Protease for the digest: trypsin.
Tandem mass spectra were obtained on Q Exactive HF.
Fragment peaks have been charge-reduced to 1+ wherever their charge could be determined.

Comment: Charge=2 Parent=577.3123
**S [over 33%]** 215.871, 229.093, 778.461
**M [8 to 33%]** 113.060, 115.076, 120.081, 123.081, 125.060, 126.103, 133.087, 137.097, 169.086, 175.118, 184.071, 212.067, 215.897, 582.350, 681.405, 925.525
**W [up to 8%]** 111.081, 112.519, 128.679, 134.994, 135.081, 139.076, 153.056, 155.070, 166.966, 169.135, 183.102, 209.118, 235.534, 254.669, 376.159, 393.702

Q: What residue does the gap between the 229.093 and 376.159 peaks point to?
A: Delta = 147.066; match: phenylalanine (F) (residue mass 147.068).

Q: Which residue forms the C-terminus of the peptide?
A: Arginine, i.e. R.

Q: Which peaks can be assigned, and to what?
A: 175.118: y1 +R, 582.350: y4 +FFI, 681.405: y5 +V, 778.461: y6 +P, 925.525: y7 +F, 229.093: b2 +NN, 376.159: b3 +F, 212.067: b2-NH3, 120.081: immonium F

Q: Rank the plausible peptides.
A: NNFPVFFIR (prob. 0.99)

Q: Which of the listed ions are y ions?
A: y1, y4, y5, y6 and y7.

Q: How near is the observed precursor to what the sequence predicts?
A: Theoretical m/z = 577.3113, thus error = +1.8 ppm.

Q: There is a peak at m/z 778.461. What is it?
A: m/z 778.461 = y6; the last 6 residues (PVFFIR), charge 1+.

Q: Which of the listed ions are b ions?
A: b2 and b3.